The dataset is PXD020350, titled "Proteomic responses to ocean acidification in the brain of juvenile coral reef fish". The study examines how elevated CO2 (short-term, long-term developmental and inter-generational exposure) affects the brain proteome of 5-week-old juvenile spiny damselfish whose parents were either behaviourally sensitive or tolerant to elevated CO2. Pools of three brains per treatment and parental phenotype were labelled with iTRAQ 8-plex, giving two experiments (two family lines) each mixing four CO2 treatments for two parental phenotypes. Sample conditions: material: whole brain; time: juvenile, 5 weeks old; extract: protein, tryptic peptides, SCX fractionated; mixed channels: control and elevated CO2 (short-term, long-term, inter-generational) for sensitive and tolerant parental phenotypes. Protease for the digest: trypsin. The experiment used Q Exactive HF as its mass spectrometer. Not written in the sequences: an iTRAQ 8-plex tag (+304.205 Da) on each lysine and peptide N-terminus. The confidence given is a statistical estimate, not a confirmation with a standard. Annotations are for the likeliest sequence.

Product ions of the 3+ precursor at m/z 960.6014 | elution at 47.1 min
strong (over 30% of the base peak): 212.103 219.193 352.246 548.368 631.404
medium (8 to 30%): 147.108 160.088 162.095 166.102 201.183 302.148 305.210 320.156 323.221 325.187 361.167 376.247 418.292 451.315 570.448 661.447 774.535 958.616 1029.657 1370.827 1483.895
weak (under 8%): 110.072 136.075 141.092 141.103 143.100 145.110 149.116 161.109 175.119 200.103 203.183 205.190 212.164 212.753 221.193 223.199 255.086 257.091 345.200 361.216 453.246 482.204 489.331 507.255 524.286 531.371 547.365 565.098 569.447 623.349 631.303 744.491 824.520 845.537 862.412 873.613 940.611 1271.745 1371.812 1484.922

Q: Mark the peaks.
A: 305.21 [intact tag] | 325.19 [internal LPN] | 418.29 [b1] | 451.32 [y1] | 453.25 [internal PNIQ] | 531.37 [b2] | 548.37 [y2] | 623.35 [internal PNIQAV] | 661.45 [y3] | 744.49 [b5] | 774.54 [y4] | 845.54 [b6] | 873.61 [y5] | 940.61 [b7-18] | 958.62 [b7] | 1029.66 [b8] | 1271.75 [b11] | 1370.83 [b12] | 1483.90 [b13]

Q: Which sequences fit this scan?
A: {"LLGGVTIAQGGVLPNIQAVLLPK": 0.99}

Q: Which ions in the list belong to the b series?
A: b1, b2, b5, b6, b7, b8, b11, b12 and b13.

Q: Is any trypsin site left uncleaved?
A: No, none.

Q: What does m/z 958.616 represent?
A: At m/z 958.616: b7, corresponding to the first 7 residues (LLGGVTI), charge 1+.